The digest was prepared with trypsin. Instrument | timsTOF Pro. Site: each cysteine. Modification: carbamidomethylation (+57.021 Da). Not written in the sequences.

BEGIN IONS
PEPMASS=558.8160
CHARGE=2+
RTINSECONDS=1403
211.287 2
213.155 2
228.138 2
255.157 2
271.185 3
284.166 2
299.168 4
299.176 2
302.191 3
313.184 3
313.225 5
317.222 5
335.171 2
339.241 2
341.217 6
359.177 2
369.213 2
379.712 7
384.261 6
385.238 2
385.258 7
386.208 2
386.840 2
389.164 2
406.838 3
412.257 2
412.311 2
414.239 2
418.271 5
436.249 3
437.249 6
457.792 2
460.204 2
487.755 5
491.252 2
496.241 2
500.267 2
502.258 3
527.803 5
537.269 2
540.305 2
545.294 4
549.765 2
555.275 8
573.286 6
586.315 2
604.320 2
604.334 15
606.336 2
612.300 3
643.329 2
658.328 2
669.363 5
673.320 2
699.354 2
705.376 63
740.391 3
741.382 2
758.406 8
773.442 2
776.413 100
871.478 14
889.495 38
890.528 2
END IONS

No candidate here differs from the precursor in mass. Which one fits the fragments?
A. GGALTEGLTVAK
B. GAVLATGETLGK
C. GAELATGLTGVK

B; GAVLATGETLGK. How many b and y ions does each candidate match? 4 for A, 10 for B and 0 for C.

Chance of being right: 99%
Fragment matches: y3 (317.22); y4 (418.27); y6 (604.33); y7 (705.38); y8 (776.41); y9 (889.50); b3 (228.14); b4 (341.22); b5 (412.26); b8 (699.35); y6-H2O (586.32); y8-H2O (758.41); y8-H2O 2+ (379.71); y9-H2O (871.48); y9-H2O 2+ (436.25); a4 (313.23); a5 (384.26); internal TGET (389.16)